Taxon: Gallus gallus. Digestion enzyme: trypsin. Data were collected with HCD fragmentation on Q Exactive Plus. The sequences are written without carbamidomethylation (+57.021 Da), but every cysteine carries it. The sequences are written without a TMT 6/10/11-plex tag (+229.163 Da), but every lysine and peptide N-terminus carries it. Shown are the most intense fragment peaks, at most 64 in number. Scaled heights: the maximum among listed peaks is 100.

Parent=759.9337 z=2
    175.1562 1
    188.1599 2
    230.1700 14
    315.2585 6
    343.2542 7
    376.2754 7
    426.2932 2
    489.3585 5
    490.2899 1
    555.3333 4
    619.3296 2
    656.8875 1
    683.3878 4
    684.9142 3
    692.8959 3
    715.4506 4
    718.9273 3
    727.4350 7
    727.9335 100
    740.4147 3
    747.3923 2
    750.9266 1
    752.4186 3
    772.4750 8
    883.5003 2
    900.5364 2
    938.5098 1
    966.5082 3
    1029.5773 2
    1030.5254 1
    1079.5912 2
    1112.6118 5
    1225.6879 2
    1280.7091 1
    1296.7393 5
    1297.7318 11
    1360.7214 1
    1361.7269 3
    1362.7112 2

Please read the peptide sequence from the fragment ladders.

The neutral mass calculated from the precursor m/z 759.9337 and charge 2+ is 1517.853 Da.

y series (read from the C-terminus; start 19.018, water plus a proton):
y1 376.2754: +357.2576 = K(+229.16)
y2 489.3585: +113.0831 = L/I
y4 715.4506: +226.0921 = tentatively E + P, order unknown
y5 772.4750: +57.0244 = G
y6 900.5364: +128.0614 = Q
y7 1029.5773: +129.0409 = E
Gap from the last y ion to MH+: 489.28 = tentatively L/I + M(+15.99), or P + Y, after taking off the terminal +229.16, order unknown

The b ladder begins at 1.007 (a proton) and is read from the N-terminus:
b1 343.2542: +342.2469 = L/I with the terminal +229.16
b2 490.2899: +147.0357 = M(+15.99)
b3 619.3296: +129.0397 = E
b4 747.3923: +128.0627 = Q

These steps get as far as LM[Oxidation]EQG<gap 226.0921>LK, leaving the gaps open. Leu and Ile weigh the same, so both are written L.

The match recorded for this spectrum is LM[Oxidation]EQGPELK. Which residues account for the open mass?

226.0921: PE, 226.095 by calculation
The peptide's calculated mass is 1517.853 Da.

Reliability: almost certain
Annotation: intact tag = 230.1700; a1 = 315.2585; b1 = 343.2542; y1 = 376.2754; b2-CH4SO = 426.2932; y2 = 489.3585; b2 = 490.2899; b3-CH4SO = 555.3333; b3 = 619.3296; b4-CH4SO = 683.3878; y4 = 715.4506; parent-CH4SO²⁺ = 727.9335; b5-CH4SO = 740.4147; b4 = 747.3923; parent-H2O²⁺ = 750.9266; y5 = 772.4750; y6-NH3 = 883.5003; y6 = 900.5364; b7-CH4SO = 966.5082; y7 = 1029.5773; b8-CH4SO = 1079.5912; y8-CH4SO = 1112.6118